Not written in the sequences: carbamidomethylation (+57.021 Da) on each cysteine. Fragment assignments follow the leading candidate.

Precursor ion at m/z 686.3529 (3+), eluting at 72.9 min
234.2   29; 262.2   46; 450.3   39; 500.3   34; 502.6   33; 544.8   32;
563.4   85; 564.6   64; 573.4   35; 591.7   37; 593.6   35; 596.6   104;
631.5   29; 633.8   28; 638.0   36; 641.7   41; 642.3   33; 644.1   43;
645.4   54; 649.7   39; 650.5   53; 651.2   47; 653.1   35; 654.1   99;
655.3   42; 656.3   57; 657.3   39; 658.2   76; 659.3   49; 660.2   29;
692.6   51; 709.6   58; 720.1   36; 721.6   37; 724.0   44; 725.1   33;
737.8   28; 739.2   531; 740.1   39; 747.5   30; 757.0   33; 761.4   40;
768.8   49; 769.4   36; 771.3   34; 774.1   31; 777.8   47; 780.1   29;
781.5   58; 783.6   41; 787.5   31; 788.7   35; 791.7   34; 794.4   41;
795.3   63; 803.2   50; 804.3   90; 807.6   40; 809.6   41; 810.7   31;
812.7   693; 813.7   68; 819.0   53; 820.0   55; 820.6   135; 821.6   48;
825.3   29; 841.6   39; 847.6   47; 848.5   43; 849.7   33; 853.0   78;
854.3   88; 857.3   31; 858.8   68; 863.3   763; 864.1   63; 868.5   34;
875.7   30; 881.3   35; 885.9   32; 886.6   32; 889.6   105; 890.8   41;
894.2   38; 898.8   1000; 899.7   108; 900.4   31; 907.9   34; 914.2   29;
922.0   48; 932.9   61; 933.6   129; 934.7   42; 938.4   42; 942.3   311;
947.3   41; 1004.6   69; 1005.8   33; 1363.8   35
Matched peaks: 563.4 y5 | 942.3 b18++ | 654.1 y12-H2O++ | 739.2 b14-H2O++ | 889.6 b17-H2O++ or y17-H2O++ | 898.8 y17++ or b17++
Assignment: TCIGVTTVLSM(+15.99)TTLMIGSR
Posterior probability: 35%
Lower-ranked matches: something else (prob. 65%)

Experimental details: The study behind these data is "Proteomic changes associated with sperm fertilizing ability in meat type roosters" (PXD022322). The sample was obtained from Gallus gallus. Experimental condition: material: spermatozoa. The peptides result from digestion with trypsin. Acquired on LTQ Orbitrap Velos. MS2 resolution: low (0.5 m/z tolerance).